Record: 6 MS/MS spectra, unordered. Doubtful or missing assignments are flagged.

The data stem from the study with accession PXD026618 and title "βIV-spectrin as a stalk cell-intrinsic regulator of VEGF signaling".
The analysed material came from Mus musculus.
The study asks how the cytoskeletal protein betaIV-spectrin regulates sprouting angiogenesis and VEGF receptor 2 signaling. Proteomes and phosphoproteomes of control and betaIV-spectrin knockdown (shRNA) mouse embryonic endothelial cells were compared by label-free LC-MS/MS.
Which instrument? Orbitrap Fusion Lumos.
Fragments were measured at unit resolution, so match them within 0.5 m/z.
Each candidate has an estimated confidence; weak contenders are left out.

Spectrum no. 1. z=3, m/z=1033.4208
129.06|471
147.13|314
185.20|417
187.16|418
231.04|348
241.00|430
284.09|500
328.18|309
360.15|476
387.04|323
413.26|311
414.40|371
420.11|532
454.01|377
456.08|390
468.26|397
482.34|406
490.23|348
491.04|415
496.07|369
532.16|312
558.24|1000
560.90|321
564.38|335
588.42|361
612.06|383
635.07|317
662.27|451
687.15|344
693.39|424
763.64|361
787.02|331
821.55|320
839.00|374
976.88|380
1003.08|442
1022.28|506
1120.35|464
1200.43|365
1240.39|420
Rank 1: unassigned
Neutral mass: 3097.241 Da

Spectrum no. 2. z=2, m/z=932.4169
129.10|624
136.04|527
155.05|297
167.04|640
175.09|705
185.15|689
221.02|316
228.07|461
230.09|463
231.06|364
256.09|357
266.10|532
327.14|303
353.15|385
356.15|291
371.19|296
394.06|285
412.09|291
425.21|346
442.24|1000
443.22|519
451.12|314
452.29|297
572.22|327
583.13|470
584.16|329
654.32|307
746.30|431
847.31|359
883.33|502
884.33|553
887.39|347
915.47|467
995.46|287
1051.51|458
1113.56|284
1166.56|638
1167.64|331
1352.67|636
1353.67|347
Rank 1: unassigned
Neutral mass: 1862.819 Da

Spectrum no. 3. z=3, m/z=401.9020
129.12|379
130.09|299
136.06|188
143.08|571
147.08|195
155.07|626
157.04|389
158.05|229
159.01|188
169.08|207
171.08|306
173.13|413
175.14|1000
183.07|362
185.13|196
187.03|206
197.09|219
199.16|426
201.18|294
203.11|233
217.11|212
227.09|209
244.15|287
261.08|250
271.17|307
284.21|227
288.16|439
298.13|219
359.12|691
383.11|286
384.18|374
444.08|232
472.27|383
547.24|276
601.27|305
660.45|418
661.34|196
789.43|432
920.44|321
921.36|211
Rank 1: IAVMELFRPK
Estimated probability: 85%
Alternatives: anything else (confidence 15%)
Elemental formula: C56H94N14O13S | Mass error: -0.3 ppm | Neutral mass: 1202.684 Da
What each peak is: 129.12 [y1-H2O], 147.08 [y1], 157.04 [a2], 185.13 [b2], 227.09 [y2-NH3], 244.15 [y2], 284.21 [b3], 383.11 [y3-NH3], 547.24 [y4], 660.45 [y5], 661.34 [y5 M+1], 789.43 [y6], 920.44 [y7], 921.36 [y7 M+1]

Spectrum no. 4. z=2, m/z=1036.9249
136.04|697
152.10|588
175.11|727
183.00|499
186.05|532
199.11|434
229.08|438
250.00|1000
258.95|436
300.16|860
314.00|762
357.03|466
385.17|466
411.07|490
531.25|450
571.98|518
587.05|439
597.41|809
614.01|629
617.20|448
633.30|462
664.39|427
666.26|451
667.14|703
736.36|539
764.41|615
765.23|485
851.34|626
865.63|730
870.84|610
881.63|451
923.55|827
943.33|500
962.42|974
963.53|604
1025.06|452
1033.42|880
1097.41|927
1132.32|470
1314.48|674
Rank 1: no reliable match
Neutral mass: 2071.835 Da

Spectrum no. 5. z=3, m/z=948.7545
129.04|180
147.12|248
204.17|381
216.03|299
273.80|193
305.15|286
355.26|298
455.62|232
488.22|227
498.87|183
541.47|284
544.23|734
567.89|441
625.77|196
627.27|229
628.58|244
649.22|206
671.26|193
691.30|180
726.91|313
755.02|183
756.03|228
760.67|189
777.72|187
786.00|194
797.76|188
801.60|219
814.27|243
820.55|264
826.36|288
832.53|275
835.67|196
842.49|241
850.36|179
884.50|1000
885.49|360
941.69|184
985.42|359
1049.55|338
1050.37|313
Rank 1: none found
Neutral mass: 2843.242 Da

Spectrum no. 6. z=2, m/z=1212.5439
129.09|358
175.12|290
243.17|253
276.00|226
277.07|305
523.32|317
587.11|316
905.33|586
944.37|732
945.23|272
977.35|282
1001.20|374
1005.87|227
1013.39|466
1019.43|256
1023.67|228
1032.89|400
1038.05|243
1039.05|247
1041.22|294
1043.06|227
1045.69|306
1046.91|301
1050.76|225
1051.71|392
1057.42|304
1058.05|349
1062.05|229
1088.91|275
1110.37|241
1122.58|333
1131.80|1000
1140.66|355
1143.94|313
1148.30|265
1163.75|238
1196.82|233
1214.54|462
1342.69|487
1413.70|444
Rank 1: unassigned
Neutral mass: 2423.073 Da